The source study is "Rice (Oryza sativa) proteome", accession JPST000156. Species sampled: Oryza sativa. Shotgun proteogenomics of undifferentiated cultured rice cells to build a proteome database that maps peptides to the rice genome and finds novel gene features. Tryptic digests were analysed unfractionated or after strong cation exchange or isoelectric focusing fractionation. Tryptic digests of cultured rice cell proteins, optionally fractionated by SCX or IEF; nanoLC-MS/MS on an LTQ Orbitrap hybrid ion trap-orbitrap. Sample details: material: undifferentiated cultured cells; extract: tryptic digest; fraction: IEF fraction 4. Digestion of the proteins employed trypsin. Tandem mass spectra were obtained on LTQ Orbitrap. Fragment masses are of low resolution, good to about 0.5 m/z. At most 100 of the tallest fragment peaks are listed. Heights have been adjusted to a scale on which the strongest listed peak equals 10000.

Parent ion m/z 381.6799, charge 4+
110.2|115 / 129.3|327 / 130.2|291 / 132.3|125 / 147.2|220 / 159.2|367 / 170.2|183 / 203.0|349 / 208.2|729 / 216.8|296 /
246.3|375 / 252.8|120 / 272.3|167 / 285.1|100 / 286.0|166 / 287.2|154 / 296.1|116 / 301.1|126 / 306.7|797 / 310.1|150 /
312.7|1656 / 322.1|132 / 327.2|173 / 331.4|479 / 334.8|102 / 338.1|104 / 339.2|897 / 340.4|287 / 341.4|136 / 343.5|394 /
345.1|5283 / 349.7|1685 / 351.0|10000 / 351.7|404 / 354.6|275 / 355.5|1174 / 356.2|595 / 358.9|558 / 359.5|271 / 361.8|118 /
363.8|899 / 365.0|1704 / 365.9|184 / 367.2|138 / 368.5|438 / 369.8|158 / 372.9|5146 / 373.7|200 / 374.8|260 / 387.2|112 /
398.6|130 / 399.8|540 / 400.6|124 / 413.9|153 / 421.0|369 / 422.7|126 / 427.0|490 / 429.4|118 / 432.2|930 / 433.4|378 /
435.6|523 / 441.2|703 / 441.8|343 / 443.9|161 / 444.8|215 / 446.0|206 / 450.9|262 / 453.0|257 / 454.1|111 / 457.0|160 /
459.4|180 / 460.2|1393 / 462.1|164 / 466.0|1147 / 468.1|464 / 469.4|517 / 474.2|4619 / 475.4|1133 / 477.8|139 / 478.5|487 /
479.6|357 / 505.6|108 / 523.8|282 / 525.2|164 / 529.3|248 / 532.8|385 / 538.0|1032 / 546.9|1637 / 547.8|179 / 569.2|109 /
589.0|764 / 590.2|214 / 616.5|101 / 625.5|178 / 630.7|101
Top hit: SDRDDHTQHWVK, probability 99%
Theoretical neutral mass: 1522.6913 Da; Error: -0.5 ppm; Intensity explained: 41%; Cleavages seen: 5 of 11; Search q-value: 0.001; Stretches of unproven order: S1-D2, R3-D4, T7-H9, W10-K12
Peak identities: y8+++ = 351.0, b4 = 474.2, b9+++ = 365.0, y7+++ = 312.7, b9++ = 546.9, b4 13C = 475.4, b9-H2O++ or b9-NH3++ = 538.0, y3 = 432.2, b6++ = 363.8, b5 = 589.0, y3 13C = 433.4, b2 = 203.0, b5 13C = 590.2